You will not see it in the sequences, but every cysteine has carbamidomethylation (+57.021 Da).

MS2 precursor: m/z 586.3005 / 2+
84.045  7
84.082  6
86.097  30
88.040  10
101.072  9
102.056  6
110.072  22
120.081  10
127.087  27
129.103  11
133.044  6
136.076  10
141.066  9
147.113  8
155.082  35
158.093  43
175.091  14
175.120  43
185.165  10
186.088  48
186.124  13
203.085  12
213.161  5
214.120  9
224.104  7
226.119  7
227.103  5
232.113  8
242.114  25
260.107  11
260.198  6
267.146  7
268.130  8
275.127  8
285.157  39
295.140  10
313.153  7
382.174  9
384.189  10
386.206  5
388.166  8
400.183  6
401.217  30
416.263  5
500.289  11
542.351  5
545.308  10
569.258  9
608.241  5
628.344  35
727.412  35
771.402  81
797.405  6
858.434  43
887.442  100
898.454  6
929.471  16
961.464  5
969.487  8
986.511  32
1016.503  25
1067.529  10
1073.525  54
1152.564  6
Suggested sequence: NAVCVQVPER, almost certain
Monoisotopic mass: 1170.5815 Da; Bonds covered: 7 of 9; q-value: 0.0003; From protein: Glycerophosphoryl diester phosphodiesterase (ugpQ1, A0ABY3YT20); Protein's organism: Streptomyces rimosus; Precursor neutral mass: 1170.586 Da
Peak assignments:
175.12: y1
401.22: y3
500.29: y4
628.34: y5
727.41: y6
887.44: y7
986.51: y8
186.09: b2
285.16: b3
384.19: y3-17
969.49: y8-17
267.15: b3-18
268.13: b3-17
158.09: a2
388.17: internal-CVQ
84.05: imm E-18
101.07: imm Q
102.06: imm E
133.04: imm C(cam)

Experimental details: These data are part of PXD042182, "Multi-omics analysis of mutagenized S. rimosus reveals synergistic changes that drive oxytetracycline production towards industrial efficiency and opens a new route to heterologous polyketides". Sample origin: Streptomyces rimosus subsp. rimosus. Experimental condition: material: cells. The digesting enzyme was trypsin. What were the spectra measured on? Q Exactive HF. Charge deconvolution was applied to those fragments whose charge was readable.